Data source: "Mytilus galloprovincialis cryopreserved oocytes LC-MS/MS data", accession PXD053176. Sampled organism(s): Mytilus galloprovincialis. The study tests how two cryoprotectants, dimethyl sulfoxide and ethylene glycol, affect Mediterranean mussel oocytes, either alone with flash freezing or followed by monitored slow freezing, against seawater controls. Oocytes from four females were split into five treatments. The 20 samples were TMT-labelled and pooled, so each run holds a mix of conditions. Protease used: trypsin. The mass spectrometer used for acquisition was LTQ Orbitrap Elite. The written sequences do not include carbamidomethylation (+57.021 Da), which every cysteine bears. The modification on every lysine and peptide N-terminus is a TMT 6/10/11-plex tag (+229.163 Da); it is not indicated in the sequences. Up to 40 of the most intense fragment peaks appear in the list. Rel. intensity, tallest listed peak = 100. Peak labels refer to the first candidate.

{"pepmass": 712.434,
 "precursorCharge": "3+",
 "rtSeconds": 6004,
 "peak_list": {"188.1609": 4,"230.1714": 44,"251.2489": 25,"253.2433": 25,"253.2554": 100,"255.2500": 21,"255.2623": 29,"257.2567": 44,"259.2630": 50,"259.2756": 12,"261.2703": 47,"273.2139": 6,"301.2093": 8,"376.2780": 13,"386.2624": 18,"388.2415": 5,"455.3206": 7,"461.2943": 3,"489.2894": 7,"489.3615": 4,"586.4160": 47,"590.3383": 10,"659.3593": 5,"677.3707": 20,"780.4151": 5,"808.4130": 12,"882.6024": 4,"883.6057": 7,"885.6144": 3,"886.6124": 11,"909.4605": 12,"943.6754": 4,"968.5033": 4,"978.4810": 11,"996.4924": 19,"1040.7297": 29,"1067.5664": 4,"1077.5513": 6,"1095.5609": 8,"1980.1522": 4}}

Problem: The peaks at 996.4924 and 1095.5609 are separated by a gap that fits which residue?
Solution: Observed 99.0685, residue mass 99.0684, matched to valine (V).

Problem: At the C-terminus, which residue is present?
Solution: Lysine (K).

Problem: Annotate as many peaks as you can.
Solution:
ion	m/z
intact tag	230.17
a1	273.21
b1	301.21
y1	376.28
b2	388.24
a3	461.29
b3	489.29
y2	489.36
y3	586.42
b4	590.34
b5-H2O	659.36
b5	677.37
a6	780.42
b6	808.41
b7	909.46
y4	943.68
a8	968.50
b8-H2O	978.48
b8	996.49
y5	1040.73
a9	1067.57
b9-H2O	1077.55
b9	1095.56

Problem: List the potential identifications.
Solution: ASTTSMTSVPKPLK, secure, 99%

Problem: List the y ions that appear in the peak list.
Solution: y1, y2, y3, y4 and y5.

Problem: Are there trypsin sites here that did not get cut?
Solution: None were missed.

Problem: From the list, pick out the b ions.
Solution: b1, b2, b3, b4, b5, b6, b7, b8 and b9.

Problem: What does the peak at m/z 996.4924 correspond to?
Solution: Assignment for m/z 996.4924: b8, i.e. the first 8 residues (ASTTSMTS), charge 1+.